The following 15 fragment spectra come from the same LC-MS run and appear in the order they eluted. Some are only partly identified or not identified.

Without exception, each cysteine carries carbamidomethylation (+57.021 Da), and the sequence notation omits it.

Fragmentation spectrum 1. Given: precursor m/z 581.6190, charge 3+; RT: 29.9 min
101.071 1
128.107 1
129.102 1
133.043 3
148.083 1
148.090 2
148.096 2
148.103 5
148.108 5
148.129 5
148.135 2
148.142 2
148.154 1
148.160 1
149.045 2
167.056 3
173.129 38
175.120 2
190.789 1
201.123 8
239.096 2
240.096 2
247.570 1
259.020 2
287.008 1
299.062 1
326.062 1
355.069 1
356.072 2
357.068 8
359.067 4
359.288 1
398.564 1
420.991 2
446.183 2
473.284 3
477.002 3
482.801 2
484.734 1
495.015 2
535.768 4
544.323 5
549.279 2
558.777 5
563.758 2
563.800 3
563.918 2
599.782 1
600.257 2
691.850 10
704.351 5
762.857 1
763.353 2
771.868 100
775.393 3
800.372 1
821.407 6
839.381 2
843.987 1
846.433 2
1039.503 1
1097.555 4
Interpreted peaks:
- 175.120: y1 +R
- 473.284: y4 +QVA
- 544.323: y5 +A
- 704.351: y6 +C
- 775.393: y7 +A
- 846.433: y8 +A
- 1097.555: y11 +PGP
- 549.279: y11++
- 691.850: y13++ +ER
- 771.868: y14++ +C
- 821.407: y15++ +V
- 201.123: b2 +TV
- 800.372: b7
- 484.734: b9++ +PA
- 1039.503: b10 +A
- 762.857: y14-H2O++
- 763.353: y14-NH3++
- 173.129: a2
- 446.183: internal CER
- 101.071: Imm-Q
- 133.043: Imm-C(cam)
Candidate sequences: {"TVCERPGPAACAQVAR": "99%"}
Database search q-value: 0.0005
Protein match: Ubiquitin carboxyl-terminal hydrolase 35 (USP35, Q9P2H5)

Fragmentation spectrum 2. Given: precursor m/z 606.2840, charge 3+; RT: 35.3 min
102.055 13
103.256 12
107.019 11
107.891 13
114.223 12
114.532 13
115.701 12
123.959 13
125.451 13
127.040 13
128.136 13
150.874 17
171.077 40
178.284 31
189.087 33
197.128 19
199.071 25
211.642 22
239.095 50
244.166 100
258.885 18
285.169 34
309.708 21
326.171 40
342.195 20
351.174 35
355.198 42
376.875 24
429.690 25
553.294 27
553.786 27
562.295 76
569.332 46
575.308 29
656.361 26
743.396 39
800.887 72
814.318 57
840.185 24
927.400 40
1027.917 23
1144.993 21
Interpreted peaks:
- 244.166: y2 +PK
- 569.332: y5 +PVE
- 285.169: y5++
- 656.361: y6 +S
- 743.396: y7 +S
- 800.887: y14++
- 355.198: y3-H2O
- 199.071: b2-H2O
- 814.318: b7-H2O
- 927.400: b8-H2O
- 102.055: a1
- 189.087: a2
- 197.128: internal PV
- 326.171: internal PVE
Candidate sequences: {"ESPCRDSLESSPVEPK": "90%"}
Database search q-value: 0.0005
Protein match: Ankyrin-2 (ANK2, Q01484)

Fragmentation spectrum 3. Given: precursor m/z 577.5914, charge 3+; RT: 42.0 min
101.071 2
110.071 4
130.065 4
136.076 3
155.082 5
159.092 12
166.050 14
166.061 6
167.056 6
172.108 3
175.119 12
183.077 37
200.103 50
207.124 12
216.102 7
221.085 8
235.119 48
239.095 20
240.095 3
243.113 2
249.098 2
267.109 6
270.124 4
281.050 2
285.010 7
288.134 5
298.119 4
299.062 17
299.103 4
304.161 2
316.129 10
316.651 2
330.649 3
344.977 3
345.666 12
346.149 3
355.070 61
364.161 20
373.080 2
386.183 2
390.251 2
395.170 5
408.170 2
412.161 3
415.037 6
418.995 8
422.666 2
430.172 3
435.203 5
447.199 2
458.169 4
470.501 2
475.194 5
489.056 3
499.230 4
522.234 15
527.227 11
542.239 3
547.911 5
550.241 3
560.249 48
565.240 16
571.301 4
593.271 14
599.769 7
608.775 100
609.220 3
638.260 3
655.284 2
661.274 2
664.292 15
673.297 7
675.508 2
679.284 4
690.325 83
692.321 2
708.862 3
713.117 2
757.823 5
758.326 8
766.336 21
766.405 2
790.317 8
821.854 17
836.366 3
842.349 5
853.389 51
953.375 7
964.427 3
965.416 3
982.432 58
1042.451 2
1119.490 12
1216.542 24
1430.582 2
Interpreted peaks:
- 175.119: y1 +R
- 304.161: y2 +E
- 435.203: y3 +M
- 522.234: y4 +S
- 593.271: y5 +A
- 690.325: y6 +P
- 345.666: y6++
- 853.389: y7 +Y
- 982.432: y8 +E
- 1119.490: y9 +H
- 560.249: y9++
- 1216.542: y10 +P
- 608.775: y10++
- 673.297: y11++ +E
- 766.336: y12++ +W
- 200.103: b2 +AQ
- 386.183: b3 +W
- 288.134: y5-H2O++
- 836.366: y7-NH3
- 964.427: y8-H2O
- 599.769: y10-H2O++
- 664.292: y11-H2O++
- 757.823: y12-NH3++
- 821.854: y13-NH3++
- 183.077: b2-NH3
- 172.108: a2
- 207.124: internal PH-CO
- 235.119: internal PH
- 249.098: internal HE-H2O
- 267.109: internal HE
- 298.119: internal WE-H2O
- 316.129: internal WE
- 346.149: internal EPH-H2O
- 364.161: internal EPH
- 412.161: internal HEY-H2O
- 430.172: internal HEY
- 527.227: internal PHEY
- 550.241: internal WEPH
- 101.071: Imm-Q
- 110.071: Imm-H
- 136.076: Imm-Y
- 159.092: Imm-W
- 758.326: y12-NH3++ M+1
Candidate sequences: {"AQWEPHEYPASMER": "99%"}
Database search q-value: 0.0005
Protein match: WD repeat-containing protein 81 (WDR81, Q562E7)

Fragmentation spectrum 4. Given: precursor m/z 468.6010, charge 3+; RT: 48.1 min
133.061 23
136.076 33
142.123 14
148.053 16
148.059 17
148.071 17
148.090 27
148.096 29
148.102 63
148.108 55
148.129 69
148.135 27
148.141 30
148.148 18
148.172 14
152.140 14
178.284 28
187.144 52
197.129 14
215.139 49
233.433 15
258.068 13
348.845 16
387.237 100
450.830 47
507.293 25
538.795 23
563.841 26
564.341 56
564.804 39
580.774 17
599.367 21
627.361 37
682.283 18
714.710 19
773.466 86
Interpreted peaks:
- 773.466: y6
- 387.237: y6++
- 538.795: y9++ +TSD
- 215.139: b2 +IT
- 197.129: b2-H2O
- 187.144: a2
- 627.361: internal PRLPY
- 136.076: Imm-Y
Candidate sequences: {"ITLTSDPRLPYK": "90%"}
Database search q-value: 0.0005
Protein match: Ubiquitin-fold modifier 1 (UFM1, P61960)

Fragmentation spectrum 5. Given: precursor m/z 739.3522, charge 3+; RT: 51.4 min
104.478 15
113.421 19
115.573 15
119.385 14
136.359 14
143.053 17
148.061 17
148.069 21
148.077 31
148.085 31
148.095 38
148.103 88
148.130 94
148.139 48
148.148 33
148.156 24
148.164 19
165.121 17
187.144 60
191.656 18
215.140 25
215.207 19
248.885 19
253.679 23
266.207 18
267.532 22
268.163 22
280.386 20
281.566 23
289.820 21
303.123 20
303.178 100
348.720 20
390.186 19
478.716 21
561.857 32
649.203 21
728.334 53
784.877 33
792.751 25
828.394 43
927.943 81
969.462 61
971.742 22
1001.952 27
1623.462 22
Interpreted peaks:
- 303.178: y2 +QR
- 728.334: y12++
- 784.877: y13++ +I
- 828.394: y14++ +S
- 927.943: y16++ +AQ
- 215.140: b2 +TL
- 187.144: a2
Candidate sequences: {"TLM(ox)AQSIYGGRVDNEFDQR": "90%"}
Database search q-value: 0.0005
Protein match: Cytoplasmic dynein 1 heavy chain 1 (DYNC1H1, Q14204)

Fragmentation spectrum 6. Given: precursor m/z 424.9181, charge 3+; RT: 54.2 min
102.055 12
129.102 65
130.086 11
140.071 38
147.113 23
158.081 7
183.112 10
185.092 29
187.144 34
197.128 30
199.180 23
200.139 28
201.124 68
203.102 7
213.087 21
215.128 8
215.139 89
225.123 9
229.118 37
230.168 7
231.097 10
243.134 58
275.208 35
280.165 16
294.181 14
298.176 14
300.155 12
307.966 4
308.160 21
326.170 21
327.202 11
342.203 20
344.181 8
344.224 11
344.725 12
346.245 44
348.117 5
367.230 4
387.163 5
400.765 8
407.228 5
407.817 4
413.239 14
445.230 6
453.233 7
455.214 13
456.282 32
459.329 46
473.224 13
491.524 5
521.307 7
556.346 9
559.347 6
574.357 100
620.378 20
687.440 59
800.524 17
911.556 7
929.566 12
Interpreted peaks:
- 147.113: y1 +K
- 275.208: y2 +K
- 346.245: y3 +A
- 459.329: y4 +L
- 230.168: y4++
- 574.357: y5 +D
- 687.440: y6 +I
- 344.224: y6++
- 800.524: y7 +I
- 400.765: y7++
- 929.566: y8 +E
- 231.097: b2 +ET
- 344.181: b3 +I
- 473.224: b4 +E
- 129.102: y1-H2O
- 130.086: y1-NH3
- 556.346: y5-H2O
- 911.556: y8-H2O
- 456.282: y8-H2O++
- 213.087: b2-H2O
- 326.170: b3-H2O
- 455.214: b4-H2O
- 102.055: a1
- 203.102: a2
- 445.230: a4
- 187.144: internal TI-CO
- 197.128: internal TI-H2O
- 200.139: internal AK
- 201.124: internal ID-CO
- 215.139: internal TI
- 225.123: internal IE-H2O
- 229.118: internal ID
- 243.134: internal IE
- 300.155: internal DLA
- 342.203: internal IID
- 413.239: internal IDLA
Candidate sequences: {"ETIEIIDLAKK": "99%"}
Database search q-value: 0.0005
Protein match: Kinesin-like protein KIF21A (KIF21A, Q7Z4S6)

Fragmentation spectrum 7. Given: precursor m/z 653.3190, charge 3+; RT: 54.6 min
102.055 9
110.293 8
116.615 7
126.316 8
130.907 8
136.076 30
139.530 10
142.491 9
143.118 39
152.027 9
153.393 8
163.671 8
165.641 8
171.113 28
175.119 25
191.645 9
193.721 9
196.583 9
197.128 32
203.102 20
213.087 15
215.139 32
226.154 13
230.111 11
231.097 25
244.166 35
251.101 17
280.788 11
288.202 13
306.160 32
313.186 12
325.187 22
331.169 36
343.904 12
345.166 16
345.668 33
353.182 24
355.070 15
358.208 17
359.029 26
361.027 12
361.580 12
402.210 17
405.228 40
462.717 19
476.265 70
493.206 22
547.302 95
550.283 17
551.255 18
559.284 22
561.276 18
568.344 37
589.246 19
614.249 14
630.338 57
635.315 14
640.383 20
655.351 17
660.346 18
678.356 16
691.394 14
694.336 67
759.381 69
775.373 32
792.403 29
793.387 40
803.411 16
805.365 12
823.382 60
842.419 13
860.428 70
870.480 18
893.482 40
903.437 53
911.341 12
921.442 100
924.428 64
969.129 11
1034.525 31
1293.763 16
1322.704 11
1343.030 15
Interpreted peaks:
- 175.119: y1 +R
- 306.160: y2 +M
- 405.228: y3 +V
- 476.265: y4 +A
- 547.302: y5 +A
- 694.336: y6 +M(ox)
- 823.382: y7 +E
- 924.428: y8 +T
- 462.717: y8++
- 678.356: b6
- 793.387: b7 +D
- 921.442: b8 +Q
- 1034.525: b9 +I
- 630.338: y6-CH4SO
- 759.381: y7-CH4SO
- 805.365: y7-H2O
- 860.428: y8-CH4SO
- 353.182: b3-H2O
- 561.276: b5-H2O
- 660.346: b6-H2O
- 331.169: b6-NH3++
- 775.373: b7-H2O
- 903.437: b8-H2O
- 559.284: b10-H2O++
- 102.055: a1
- 215.139: a2
- 143.118: internal AV-CO
- 171.113: internal AV
- 203.102: internal TE-CO
- 213.087: internal TE-H2O
- 231.097: internal TE
- 313.186: internal LQA
Candidate sequences: {"ELQAHVDQITEM(ox)AAVMR": "99%"}
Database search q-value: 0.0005
Protein match: FGFR1 oncogene partner 2 (FGFR1OP2, Q9NVK5)

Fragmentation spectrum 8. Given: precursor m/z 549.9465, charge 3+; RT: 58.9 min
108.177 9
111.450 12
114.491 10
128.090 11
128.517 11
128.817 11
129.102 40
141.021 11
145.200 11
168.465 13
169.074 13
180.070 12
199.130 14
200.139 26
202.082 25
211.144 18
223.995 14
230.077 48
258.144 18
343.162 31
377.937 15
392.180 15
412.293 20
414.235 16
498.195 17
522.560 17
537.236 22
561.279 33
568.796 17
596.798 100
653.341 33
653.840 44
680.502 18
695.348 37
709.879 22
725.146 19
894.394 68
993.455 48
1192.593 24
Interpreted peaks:
- 537.236: y4
- 894.394: y7 +DEL
- 993.455: y8 +V
- 561.279: y9++ +K
- 1192.593: y10 +A
- 596.798: y10++
- 653.341: y11++ +I
- 709.879: y12++ +L
- 230.077: b2 +ND
- 343.162: b3 +L
- 129.102: y1-H2O
- 258.144: y2-H2O
- 202.082: a2
- 200.139: internal AK
- 412.293: internal IAKV
- 414.235: internal AKVD
- 653.840: y11++ M+1
Candidate sequences: {"NDLIAKVDELTCEK": "99%"}
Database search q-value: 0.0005
Protein match: C-Jun-amino-terminal kinase-interacting protein 4 (SPAG9, O60271)

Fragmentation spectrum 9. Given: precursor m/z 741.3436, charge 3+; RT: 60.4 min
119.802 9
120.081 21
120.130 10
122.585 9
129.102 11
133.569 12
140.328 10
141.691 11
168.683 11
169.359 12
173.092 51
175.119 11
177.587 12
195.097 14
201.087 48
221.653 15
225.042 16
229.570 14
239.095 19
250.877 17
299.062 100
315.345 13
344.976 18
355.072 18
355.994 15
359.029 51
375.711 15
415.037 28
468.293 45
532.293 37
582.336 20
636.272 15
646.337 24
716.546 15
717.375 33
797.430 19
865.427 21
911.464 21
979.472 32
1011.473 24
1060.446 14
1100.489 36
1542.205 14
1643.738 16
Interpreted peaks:
- 175.119: y1 +R
- 532.293: y4 +PLM(ox)
- 646.337: y5 +N
- 717.375: y6 +A
- 1011.473: y18++
- 201.087: b2 +AE
- 1100.489: b10
- 468.293: y4-CH4SO
- 582.336: y5-CH4SO
- 797.430: y8-CH4SO
- 979.472: y18-CH4SO++
- 173.092: a2
- 120.081: Imm-F
Candidate sequences: {"AELDDLRGDDFNGSANPLM(ox)R": "90%"}
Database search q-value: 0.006
Protein match: Microtubule cross-linking factor 3 (MTCL3, Q5TF21)

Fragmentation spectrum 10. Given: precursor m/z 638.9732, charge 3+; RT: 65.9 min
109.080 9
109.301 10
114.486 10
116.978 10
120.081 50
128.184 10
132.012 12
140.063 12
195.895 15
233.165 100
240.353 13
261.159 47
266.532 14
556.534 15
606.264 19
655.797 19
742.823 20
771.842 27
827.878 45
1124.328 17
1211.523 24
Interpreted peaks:
- 1211.523: y10
- 606.264: y10++
- 655.797: y11++ +V
- 742.823: y13++ +SS
- 827.878: y15++ +LG
- 261.159: b2 +FL
- 233.165: a2
- 120.081: Imm-F
Candidate sequences: {"FLLGSSVSFHCDDGFVK": "90%"}
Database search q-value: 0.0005
Protein match: CUB and sushi domain-containing protein 1 (CSMD1, Q96PZ7)

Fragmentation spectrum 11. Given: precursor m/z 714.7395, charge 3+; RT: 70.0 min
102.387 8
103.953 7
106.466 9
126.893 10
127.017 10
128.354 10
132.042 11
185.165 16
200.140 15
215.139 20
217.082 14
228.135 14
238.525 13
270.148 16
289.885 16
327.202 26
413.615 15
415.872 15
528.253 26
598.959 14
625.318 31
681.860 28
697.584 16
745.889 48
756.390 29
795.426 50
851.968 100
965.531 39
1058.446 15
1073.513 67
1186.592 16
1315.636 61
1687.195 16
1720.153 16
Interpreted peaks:
- 625.318: y11++
- 681.860: y12++ +L
- 745.889: y13++ +Q
- 795.426: y14++ +V
- 851.968: y15++ +L
- 965.531: y17++ +NI
- 327.202: b3 +LVN
- 185.165: a2
- 200.140: internal NI-CO
- 228.135: internal NI
Candidate sequences: {"LVNILVQLPLSGNREYSAR": "90%"}
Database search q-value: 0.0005
Protein match: Dual E2 ubiquitin-conjugating enzyme/E3 ubiquitin-protein ligase BIRC6 (BIRC6, Q9NR09)

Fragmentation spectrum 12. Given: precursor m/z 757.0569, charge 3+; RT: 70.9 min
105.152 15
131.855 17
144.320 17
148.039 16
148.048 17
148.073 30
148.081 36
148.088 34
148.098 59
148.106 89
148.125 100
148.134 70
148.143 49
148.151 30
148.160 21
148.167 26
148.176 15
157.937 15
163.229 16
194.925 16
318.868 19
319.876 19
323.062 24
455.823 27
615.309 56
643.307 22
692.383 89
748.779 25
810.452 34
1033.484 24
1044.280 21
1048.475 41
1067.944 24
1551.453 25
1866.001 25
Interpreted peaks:
- 615.309: y5
- 1048.475: y9
- 810.452: b7
Candidate sequences: {"LRDQPSLVQAIFNGDPDEVR": "60%", "another sequence or form": "40%"}

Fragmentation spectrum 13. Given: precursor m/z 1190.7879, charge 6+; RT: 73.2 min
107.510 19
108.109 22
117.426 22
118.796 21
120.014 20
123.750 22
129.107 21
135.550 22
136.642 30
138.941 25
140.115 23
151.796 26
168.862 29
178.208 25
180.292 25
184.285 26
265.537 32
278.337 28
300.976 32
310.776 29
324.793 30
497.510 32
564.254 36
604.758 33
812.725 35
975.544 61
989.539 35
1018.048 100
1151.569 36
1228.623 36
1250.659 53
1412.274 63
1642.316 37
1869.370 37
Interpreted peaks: nothing assigned
Candidate sequences: unidentified

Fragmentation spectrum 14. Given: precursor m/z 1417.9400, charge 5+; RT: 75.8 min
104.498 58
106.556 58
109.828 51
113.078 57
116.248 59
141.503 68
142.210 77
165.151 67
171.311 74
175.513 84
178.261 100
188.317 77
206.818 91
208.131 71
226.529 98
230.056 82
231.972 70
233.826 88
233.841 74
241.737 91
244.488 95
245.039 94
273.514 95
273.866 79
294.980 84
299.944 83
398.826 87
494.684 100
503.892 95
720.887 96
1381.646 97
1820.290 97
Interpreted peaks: nothing assigned
Candidate sequences: unknown

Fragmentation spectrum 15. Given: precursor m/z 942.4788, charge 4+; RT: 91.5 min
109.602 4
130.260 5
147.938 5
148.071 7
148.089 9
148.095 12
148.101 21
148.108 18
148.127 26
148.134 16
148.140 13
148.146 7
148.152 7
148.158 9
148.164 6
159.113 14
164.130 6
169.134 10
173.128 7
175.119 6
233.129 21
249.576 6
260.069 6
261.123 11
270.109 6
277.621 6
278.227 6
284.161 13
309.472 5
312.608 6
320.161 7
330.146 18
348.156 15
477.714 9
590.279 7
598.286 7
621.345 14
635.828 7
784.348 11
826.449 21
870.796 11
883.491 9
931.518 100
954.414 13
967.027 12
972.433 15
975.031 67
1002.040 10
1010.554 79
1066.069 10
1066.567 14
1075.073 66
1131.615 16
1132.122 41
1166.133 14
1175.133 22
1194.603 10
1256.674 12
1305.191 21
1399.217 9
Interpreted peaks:
- 175.119: y1 +R
- 826.449: y14++
- 931.518: y16++ +PL
- 621.345: y16+++
- 975.031: y17++ +S
- 1010.554: y18++ +A
- 1075.073: y19++ +E
- 1131.615: y20++ +L
- 1175.133: y21++ +S
- 1256.674: y22++ +Y
- 1305.191: y23++ +P
- 1399.217: y25++ +TS
- 284.161: b3 +SVP
- 1002.040: y18-NH3++
- 1066.069: y19-H2O++
- 1066.567: y19-NH3++
- 1166.133: y21-H2O++
- 159.113: a2
- 233.129: internal PY-CO
- 261.123: internal PY
- 330.146: internal SPY-H2O
- 348.156: internal SPY
- 590.279: internal PYSLE
- 1132.122: y20++ M+1
Candidate sequences: {"SVPVSAGGEGETSPYSLEASPLGQLMNMLSHPVIRR": "90%"}
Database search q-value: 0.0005
Protein match: E3 ubiquitin-protein ligase HUWE1 (HUWE1, Q7Z6Z7)

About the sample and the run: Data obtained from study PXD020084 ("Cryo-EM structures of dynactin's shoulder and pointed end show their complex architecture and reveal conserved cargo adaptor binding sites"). The sample material stems from Homo sapiens. Purified dynactin crosslinked with BS3, acetone precipitated, reduced, alkylated, Lys-C/trypsin digested; crosslinks enriched by SCX or peptide SEC fractionation; nanoLC on 50 cm EASY-Spray column, Orbitrap Fusion Lumos data-dependent acquisition. Recorded for this sample: run type: fraction series; material: purified dynactin complex from brain; treatment: BS3 crosslinking; dose: 1.5 mM BS3; time: 2 hours crosslinking at 4 °C; extract: strong cation exchange crosslink enrichment; fraction: SCX fractions 16-17. Proteolytic enzyme: trypsin. Analysis was carried out on Orbitrap Fusion Lumos.